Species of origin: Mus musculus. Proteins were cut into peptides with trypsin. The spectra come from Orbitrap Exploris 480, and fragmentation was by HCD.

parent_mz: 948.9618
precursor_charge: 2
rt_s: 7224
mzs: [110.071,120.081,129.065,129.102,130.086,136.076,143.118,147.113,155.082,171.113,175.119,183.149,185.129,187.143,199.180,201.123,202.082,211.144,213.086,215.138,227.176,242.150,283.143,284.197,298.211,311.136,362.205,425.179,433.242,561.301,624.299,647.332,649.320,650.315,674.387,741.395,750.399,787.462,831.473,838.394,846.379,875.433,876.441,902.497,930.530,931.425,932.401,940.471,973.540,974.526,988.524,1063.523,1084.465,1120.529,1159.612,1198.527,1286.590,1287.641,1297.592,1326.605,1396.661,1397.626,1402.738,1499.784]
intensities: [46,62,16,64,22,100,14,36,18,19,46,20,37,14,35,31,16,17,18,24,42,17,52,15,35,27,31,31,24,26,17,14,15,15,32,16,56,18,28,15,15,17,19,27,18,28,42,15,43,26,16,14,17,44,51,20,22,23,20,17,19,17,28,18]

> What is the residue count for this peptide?
Residues: 17.

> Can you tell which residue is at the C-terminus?
Lysine, symbol K.

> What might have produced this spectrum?
#1 YFNANQWADILQASGAK | 0.99

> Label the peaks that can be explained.
y1 +K 147.113; y4 +SGA 362.205; y5 +A 433.242; y6 +Q 561.301; y7 +L 674.387; y8 +I 787.462; y9 +D 902.497; y10 +A 973.540; y11 +W 1159.612; b2 +YF 311.136; b3 +N 425.179; y1-H2O 129.102; y1-NH3 130.086; y2-NH3 201.123; a2 283.143; immonium F 120.081; immonium Y 136.076

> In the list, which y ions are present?
y1, y4, y5, y6, y7, y8, y9, y10 and y11.

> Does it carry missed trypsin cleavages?
No missed sites.

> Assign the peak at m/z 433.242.
The peak at m/z 433.242 belongs to y5, i.e. the last 5 residues (ASGAK), charge 1+.

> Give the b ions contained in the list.
b2 and b3.